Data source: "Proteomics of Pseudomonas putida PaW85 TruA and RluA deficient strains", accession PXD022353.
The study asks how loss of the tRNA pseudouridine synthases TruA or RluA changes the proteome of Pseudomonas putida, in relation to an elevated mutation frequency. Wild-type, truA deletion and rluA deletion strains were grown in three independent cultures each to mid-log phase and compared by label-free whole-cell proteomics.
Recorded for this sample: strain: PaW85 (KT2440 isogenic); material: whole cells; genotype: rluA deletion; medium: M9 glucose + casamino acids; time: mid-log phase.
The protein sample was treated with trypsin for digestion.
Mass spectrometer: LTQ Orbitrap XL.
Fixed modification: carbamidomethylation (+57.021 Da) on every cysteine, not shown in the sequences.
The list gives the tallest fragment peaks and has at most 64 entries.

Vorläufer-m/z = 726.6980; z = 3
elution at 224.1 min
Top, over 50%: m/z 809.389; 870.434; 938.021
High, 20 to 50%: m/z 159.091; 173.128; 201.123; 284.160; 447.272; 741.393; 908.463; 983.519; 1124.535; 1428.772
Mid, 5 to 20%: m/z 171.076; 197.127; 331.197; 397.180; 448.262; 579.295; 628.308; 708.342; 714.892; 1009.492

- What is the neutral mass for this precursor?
  Subtract 1.00728 from the m/z and multiply the result by 3: 2177.072 Da.

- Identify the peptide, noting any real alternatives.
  {"AAKPEMIELADTVTEMGMLK": 0.99}

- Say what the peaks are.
  173.128 [int TV-28]; 201.123 [int TV]; 448.262 [y4]; 579.295 [y5]; 628.308 [b6]; 708.342 [y6]; 741.393 [b7]; 809.389 [y7]; 870.434 [b8]; 908.463 [y8]; 983.519 [b9]; 1009.492 [y9]; 1124.535 [y10]

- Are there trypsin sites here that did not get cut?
  It has none.

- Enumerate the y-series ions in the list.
  y4, y5, y6, y7, y8, y9 and y10.

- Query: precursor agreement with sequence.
  With a calculated m/z of 726.7000, the error comes to -2.8 ppm.

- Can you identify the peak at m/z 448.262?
  It is y4 at m/z 448.262: the last 4 residues (GMLK), charge 1+.